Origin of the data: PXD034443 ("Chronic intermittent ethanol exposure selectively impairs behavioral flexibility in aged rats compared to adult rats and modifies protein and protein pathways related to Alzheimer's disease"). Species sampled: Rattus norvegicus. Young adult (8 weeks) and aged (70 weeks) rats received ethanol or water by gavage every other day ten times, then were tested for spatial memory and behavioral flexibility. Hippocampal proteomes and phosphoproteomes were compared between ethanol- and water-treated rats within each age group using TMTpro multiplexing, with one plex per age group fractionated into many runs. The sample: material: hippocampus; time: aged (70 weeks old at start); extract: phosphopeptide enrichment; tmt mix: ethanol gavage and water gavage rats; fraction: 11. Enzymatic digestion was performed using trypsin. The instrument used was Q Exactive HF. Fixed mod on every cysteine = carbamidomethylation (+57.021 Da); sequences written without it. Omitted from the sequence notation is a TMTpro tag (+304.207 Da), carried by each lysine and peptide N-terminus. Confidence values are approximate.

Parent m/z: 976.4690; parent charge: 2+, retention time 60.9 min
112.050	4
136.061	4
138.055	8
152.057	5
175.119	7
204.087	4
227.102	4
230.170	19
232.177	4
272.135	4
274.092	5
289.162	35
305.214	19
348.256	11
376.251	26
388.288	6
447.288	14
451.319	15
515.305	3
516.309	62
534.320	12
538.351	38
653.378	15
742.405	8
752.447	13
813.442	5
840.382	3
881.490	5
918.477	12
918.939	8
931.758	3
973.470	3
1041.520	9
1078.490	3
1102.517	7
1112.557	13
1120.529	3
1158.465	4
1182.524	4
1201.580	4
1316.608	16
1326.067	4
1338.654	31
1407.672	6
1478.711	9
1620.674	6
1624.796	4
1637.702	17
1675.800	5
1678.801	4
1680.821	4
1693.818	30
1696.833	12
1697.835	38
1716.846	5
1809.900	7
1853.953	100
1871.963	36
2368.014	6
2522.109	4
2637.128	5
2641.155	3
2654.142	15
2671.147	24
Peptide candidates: {"AAS(ph)PEACEVDSK": "very high"}
Modifications: phosphorylation on S3
Calculated monoisotopic mass: 1950.9255 Da
Error: -1.1 ppm
Matched intensity: 40%
Backbone bonds with an ion: 10 of 11
Stretches of unproven order: P4-E5
Fragment annotation:
112.050	4 = ?
136.061	4 = ?
138.055	8 = ?
152.057	5 = ?
175.119	7 = ?
204.087	4 = ?
227.102	4 = ?
230.170	19 = ?
232.177	4 = ?
272.135	4 = ?
274.092	5 = ?
289.162	35 = ?
305.214	19 = tag ion
348.256	11 = a1
376.251	26 = b1
388.288	6 = ?
447.288	14 = b2
451.319	15 = y1
515.305	3 = ?
516.309	62 = b3-H3PO4
534.320	12 = ?
538.351	38 = y2
653.378	15 = y3
742.405	8 = b5-H3PO4
752.447	13 = y4
813.442	5 = b6-H3PO4
840.382	3 = b5
881.490	5 = y5
918.477	12 = ?
918.939	8 = ?
931.758	3 = ?
973.470	3 = b7-H3PO4
1041.520	9 = y6
1078.490	3 = ?
1102.517	7 = b8-H3PO4
1112.557	13 = y7
1120.529	3 = ?
1158.465	4 = ?
1182.524	4 = ?
1201.580	4 = b9-H3PO4
1316.608	16 = b10-H3PO4
1326.067	4 = ?
1338.654	31 = y9
1407.672	6 = y10-H3PO4
1478.711	9 = y11-H3PO4
1620.674	6 = ?
1624.796	4 = ?
1637.702	17 = ?
1675.800	5 = ?
1678.801	4 = ?
1680.821	4 = ?
1693.818	30 = ?
1696.833	12 = ?
1697.835	38 = ?
1716.846	5 = ?
1809.900	7 = ?
1853.953	100 = ?
1871.963	36 = ?
2368.014	6 = ?
2522.109	4 = ?
2637.128	5 = ?
2641.155	3 = ?
2654.142	15 = ?
2671.147	24 = ?